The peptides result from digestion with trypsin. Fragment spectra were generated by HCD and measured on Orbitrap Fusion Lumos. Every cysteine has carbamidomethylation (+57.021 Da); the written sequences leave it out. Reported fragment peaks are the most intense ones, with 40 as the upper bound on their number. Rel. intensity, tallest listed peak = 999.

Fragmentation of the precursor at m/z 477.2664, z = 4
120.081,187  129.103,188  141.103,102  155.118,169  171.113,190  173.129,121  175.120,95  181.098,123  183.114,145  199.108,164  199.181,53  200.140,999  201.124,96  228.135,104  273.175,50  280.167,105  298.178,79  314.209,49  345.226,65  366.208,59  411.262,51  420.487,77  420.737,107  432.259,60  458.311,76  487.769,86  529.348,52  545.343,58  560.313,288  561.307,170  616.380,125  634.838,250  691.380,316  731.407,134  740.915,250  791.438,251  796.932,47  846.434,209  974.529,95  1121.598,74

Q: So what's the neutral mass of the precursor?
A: Taking the proton mass 1.00728 off the m/z and then multiplying by 4 gives 1905.036 Da.

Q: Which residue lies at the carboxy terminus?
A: Arginine, R.

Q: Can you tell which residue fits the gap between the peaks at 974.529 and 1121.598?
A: Gap: 147.069 | Match: phenylalanine (F) | Residue mass: 147.068

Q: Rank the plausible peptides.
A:
#1 NIPTVLFFKDGELKER, probability 0.99

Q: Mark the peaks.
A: 200.140 a2+, 691.380 y11++, 560.313 y14+++, 791.438 y13++, 634.838 y10++, 740.915 y12++, 846.434 y7+, 171.113 int. PT-CO, 120.081 imm. F, 561.307 y9++, 199.108 int. PT, 183.114 int. TV-H2O, 731.407 y6+, 181.098 int. PT-H2O, 173.129 int. TV-CO, 420.737 y14++++ 13C, 280.167 int. PTV-H2O, 228.135 b2+, 201.124 int. TV, 175.120 y1+, 974.529 y8+, 487.769 y8++, 298.178 int. PTV, 420.487 y14++++, 1121.598 y9+, 432.259 y3+, 366.208 y6++, 545.343 y4+, 411.262 int. IPTV, 273.175 y4++, 314.209 int. TVL